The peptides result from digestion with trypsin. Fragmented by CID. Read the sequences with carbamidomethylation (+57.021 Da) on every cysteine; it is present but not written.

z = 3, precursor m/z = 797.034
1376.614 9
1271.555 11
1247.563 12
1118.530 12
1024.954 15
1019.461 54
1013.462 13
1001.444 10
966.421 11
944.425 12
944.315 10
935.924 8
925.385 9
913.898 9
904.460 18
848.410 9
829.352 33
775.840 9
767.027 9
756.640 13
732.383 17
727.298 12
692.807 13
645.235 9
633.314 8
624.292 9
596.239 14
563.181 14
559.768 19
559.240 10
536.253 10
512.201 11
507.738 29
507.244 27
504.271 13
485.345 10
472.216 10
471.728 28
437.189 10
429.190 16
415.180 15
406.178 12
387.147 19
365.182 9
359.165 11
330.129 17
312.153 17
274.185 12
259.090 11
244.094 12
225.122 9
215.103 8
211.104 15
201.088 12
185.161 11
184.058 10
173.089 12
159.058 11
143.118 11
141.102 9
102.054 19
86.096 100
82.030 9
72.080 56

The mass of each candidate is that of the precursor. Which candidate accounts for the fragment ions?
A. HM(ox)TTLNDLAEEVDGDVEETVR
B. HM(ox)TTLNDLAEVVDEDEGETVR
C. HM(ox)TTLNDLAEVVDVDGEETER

The answer is A. Number of matched b and y ions: 16 for A, 10 for B and 8 for C.

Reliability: 0.99
Identified fragments:
72.08 → V immonium
86.10 → L/I immonium
102.05 → E immonium
201.09 → int. AE
215.10 → int. VD
259.09 → int. EE
274.19 → y2
330.13 → int. AEE
387.15 → int. VDGD
406.18 → b7-H2O^2
415.18 → b7^2
471.73 → b8^2
504.27 → y4
507.24 → b9^2
559.77 → y10^2
624.29 → y11^2
633.31 → y5
732.38 → y6
829.35 → b7
1001.44 → y9-H2O
1013.46 → b9
1019.46 → y9
1118.53 → y10
1247.56 → y11
1271.56 → b11
1376.61 → y12